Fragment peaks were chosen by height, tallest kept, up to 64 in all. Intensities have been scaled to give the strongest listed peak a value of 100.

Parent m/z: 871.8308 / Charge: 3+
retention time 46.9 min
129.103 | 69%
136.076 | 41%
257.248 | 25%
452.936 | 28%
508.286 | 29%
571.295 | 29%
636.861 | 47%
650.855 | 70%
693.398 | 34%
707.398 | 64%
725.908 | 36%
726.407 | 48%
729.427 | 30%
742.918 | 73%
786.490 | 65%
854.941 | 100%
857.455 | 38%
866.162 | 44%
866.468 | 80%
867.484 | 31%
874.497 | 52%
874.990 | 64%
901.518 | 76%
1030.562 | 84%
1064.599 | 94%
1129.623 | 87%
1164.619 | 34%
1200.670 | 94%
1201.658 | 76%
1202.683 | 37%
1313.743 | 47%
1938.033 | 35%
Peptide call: GSLTKELHPSIHLAVEDGQILVTR
Estimated confidence: 0.90
Calculated mass: 2612.4286 Da
Mass error: +16.0 ppm
Explained intensity: 58%
Backbone bonds with an ion: 9 of 23
Organism: Acididesulfobacillus acetoxydans
Neutral mass: 2612.471 Da
Order not shown by the fragments: G1-L7, P9-I11, G18-R24
Annotation:
- b12++, 650.855
- b13++, 707.398
- y13++, 725.908
- y13++ M+1, 726.407
- b7+, 729.427
- b14++, 742.918
- y7+, 786.490
- precursor-NH3+++, 866.162
- b8+, 866.468
- y16++, 874.497
- y16++ M+1, 874.990
- y8+, 901.518
- y9+, 1030.562
- y10+, 1129.623
- y11+, 1200.670
- y12+, 1313.743

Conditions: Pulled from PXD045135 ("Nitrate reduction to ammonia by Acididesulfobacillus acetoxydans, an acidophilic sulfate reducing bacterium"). Species sampled: Acididesulfobacillus acetoxydans. Conditions of this sample: strain: DSM 29876; material: cells; medium: anoxic basal medium with glycerol and yeast extract; time: mid-exponential phase; treatment: sulfate as electron acceptor (20 mM sulfate). Proteolysis: trypsin. Instrument: Orbitrap Exploris 480 (fragmentation by HCD).